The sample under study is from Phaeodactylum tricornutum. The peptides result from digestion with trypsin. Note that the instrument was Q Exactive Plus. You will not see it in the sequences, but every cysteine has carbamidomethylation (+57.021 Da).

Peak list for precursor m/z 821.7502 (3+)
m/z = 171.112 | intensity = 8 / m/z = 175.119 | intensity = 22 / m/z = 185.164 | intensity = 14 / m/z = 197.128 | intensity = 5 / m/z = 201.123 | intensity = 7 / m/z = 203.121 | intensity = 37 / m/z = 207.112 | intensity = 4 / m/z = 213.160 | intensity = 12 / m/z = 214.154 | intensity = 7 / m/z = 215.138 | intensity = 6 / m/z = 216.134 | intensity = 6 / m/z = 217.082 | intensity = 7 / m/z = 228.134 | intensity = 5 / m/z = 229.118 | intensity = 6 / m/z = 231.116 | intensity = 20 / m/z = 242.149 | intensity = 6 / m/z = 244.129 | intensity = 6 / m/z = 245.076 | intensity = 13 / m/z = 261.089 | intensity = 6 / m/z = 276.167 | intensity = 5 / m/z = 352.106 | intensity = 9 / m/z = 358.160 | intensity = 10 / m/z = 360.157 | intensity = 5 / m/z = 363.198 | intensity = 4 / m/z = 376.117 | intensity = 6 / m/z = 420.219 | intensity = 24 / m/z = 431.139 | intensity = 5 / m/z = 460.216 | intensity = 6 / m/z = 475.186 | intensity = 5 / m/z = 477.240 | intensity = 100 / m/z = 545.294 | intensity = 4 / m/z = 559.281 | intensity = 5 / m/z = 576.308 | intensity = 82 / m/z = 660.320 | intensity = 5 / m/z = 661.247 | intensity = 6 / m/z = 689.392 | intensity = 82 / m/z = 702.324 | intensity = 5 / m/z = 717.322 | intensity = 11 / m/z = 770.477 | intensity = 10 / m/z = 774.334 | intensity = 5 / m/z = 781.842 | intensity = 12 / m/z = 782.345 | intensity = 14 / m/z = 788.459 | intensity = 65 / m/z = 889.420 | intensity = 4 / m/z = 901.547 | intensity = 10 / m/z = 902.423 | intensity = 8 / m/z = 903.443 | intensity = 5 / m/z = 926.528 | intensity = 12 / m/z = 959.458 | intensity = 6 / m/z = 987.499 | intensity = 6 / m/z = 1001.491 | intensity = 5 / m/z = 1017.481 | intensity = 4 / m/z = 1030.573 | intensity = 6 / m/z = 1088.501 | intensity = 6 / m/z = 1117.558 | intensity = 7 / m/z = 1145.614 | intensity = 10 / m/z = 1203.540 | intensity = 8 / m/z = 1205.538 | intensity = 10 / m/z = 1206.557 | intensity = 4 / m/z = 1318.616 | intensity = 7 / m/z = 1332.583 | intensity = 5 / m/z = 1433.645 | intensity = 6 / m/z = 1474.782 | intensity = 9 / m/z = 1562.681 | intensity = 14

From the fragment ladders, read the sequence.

The precursor ion at m/z 821.7502 carries charge 3+, so its neutral mass is 2462.229 Da.

y ladder from the C-terminus, baseline water + proton = 19.018:
y1 175.119: +156.101 = R
y2 276.167: +101.048 = T
y3 363.198: +87.031 = S
y4 420.219: +57.021 = G
y5 477.240: +57.021 = G
y6 576.308: +99.068 = V
y7 689.392: +113.084 = L/I
y8 788.459: +99.067 = V
y9 901.547: +113.088 = L/I
y11 1145.614: +244.067 = a gap consistent with D + E
y(n) 1474.782: +329.168 = an unresolved gap
Remainder from the last y ion to MH+: 988.45 = an unresolved gap

b ladder, starting at 1.007 for a proton, read from the N-terminus:
b2 231.116: +230.109 = a gap consistent with E + T, or M + V
b3 360.157: +129.041 = E
b4 475.186: +115.029 = D
b(n) 661.247: +186.061 = a gap consistent with W, or A + D, or E + G
b(n) 774.334: +113.087 = L/I
b(n) 1205.538: +431.204 = an unresolved gap
b(n) 1318.616: +113.078 = L/I
b(n) 1433.645: +115.029 = D
b(n) 1562.681: +129.036 = E

Across the two ladders, b 774.334 to the complement of y 1474.782: 215.13 = a gap consistent with K + S
Across the two ladders, b 1205.538 to the complement of y 1474.782: 216.08 = a gap consistent with D + T, or E + S

That gives (230.109 Da)ED(186.061 Da)L(215.13 Da)(216.08 Da)LDELVLVGGSTR; these steps do not settle the rest. I and L are not distinguished.

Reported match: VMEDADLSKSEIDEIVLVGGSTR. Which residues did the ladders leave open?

Gap 230.109 -> VM (230.109)
Gap 186.061 -> AD (186.064)
Gap 215.13 -> SK (215.127)
Gap 216.08 -> SE (216.075)
Its calculated mass is 2462.221 Da, and the precursor gives 2462.229.

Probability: 0.99
Assigned peaks: y1 +R 175.119; y2 +T 276.167; y3 +S 363.198; y4 +G 420.219; y5 +G 477.240; y6 +V 576.308; y7 +L 689.392; y8 +V 788.459; y9 +I 901.547; y11 +DE 1145.614; y14 +SEI 1474.782; b2 +VM 231.116; b3 +E 360.157; b4 +D 475.186; b6 +AD 661.247; b7 +L 774.334; b11 1205.538; b12 +I 1318.616; b13 +D 1433.645; b13++ 717.322; b14 +E 1562.681; b14++ 781.842; y5-NH3 460.216; y6-NH3 559.281; a2 203.121; int IV-CO 185.164; int LS 201.123; int IV 213.160; int SK 216.134; int SE 217.082; int DL 229.118; int ED 245.076; int ME 261.089; int EID 358.160; int MED 376.117; int EDAD 431.139; b14++ isotope 782.345